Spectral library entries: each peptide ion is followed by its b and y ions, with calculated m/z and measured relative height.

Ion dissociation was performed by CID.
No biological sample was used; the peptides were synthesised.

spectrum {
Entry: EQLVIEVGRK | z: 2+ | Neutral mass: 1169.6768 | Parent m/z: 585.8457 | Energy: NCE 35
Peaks
  258.108 [160] b2
  303.214 [20] y2
  351.219 [30] y6++
  360.235 [190] y3
  371.193 [180] b3
  400.753 [50] y7++
  457.295 [190] y8++
  459.304 [320] y4
  470.261 [130] b4
  512.793 [90] b9++
  521.324 [170] y9++
  588.346 [50] y5
  701.430 [999] y6
  712.388 [70] b6
  800.499 [500] y7
  811.456 [60] b7
  913.583 [330] y8
  1024.579 [110] b9
}

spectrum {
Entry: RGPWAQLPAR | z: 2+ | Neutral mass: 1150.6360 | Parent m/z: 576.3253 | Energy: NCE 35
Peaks
  175.119 [60] y1
  284.653 [10] b5++
  343.209 [50] y3
  405.224 [10] b7++
  453.751 [10] b8++
  456.293 [30] y4
  469.764 [20] y8++
  489.269 [40] b9++
  497.262 [40] b4
  498.275 [20] y9++
  568.299 [999] b5
  584.352 [20] y5
  655.389 [40] y6
  696.358 [80] b6
  809.442 [250] b7
  841.468 [20] y7
  938.521 [100] y8
  977.532 [170] b9
  995.542 [190] y9
}

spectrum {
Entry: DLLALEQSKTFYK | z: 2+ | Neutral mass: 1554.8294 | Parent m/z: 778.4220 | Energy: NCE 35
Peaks
  229.118 [120] b2
  310.176 [150] y2
  342.202 [340] b3
  413.239 [370] b4
  457.245 [150] y3
  499.779 [10] b9++
  515.764 [20] y8++
  526.324 [150] b5
  558.292 [430] y4
  572.306 [150] y9++
  607.824 [480] y10++
  655.366 [170] b6
  664.366 [569] y11++
  686.387 [160] y5
  720.909 [430] y12++
  773.419 [40] y6
  783.425 [30] b7
  870.457 [120] b8
  901.478 [450] y7
  998.552 [70] b9
  1030.520 [999] y8
  1099.599 [180] b10
  1143.604 [699] y9
  1214.642 [500] y10
  1246.668 [180] b11
  1327.726 [70] y11
  1409.731 [150] b12
}

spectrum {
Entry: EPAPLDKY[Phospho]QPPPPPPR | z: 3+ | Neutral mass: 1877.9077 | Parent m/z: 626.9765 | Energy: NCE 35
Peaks
  233.642 [20] y4++
  282.169 [130] y5++
  298.140 [10] b3
  330.695 [160] y6++
  369.224 [30] y3
  379.221 [999] y7++
  466.277 [90] y4
  497.718 [50] b8++
  561.747 [40] b9++
  563.330 [250] y5
  610.273 [60] b10++
  658.800 [20] b11++
  660.383 [240] y6
  686.326 [100] y11++
  742.869 [10] y12++
  755.853 [10] b13++
  757.436 [120] y7
  791.395 [70] y13++
  826.913 [30] y14++
  1122.487 [50] b9
}

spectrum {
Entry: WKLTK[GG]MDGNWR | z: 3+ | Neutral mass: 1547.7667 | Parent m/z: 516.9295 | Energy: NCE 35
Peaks
  158.094 [140] b2++
  175.119 [839] y1
  214.636 [280] b3++
  238.124 [30] y3++
  265.160 [30] b4++
  266.635 [30] y4++
  315.182 [190] b2
  324.148 [60] y5++
  361.198 [220] y2
  386.229 [330] b5++
  389.669 [200] y6++
  428.266 [130] b3
  451.749 [410] b6++
  475.241 [240] y3
  509.263 [440] b7++
  510.738 [739] y7++
  529.313 [200] b4
  532.263 [829] y4
  537.774 [80] b8++
  561.261 [230] y8++
  594.795 [110] b9++
  617.803 [969] y9++
  647.290 [999] y5
  681.851 [240] y10++
  687.835 [330] b10++
  771.451 [170] b5
  778.330 [450] y6
  902.492 [50] b6
  1121.516 [20] y8
}

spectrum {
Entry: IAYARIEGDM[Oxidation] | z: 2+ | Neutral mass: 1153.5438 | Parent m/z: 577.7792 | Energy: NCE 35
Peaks
  166.053 [60] y1
  185.128 [120] b2
  281.080 [100] y2
  338.102 [430] y3
  348.192 [110] b3
  419.229 [50] b4
  467.144 [130] y4
  485.719 [819] y8++
  495.256 [40] b9++
  521.237 [90] y9++
  688.414 [280] b6
  736.329 [210] y6
  807.367 [270] y7
  817.457 [999] b7
  874.478 [120] b8
  970.430 [739] y8
  989.505 [270] b9
  1041.467 [100] y9
}

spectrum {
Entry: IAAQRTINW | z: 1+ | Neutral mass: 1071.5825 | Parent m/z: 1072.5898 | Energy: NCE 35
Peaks
  384.224 [48] b4
  540.325 [380] b5
  641.373 [166] b6
  689.373 [119] y5
  754.457 [238] b7
  817.432 [71] y6
  868.500 [999] b8
  888.469 [119] y7
  959.506 [48] y8
}

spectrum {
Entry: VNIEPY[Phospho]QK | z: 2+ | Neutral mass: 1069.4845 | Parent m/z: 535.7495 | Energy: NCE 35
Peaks
  214.119 [370] b2
  327.203 [240] b3
  429.194 [110] y6++
  456.245 [390] b4
  486.215 [80] y7++
  518.201 [30] y3
  615.254 [999] y4
  744.296 [250] y5
  857.380 [430] y6
  924.386 [20] b7
  971.423 [20] y7
}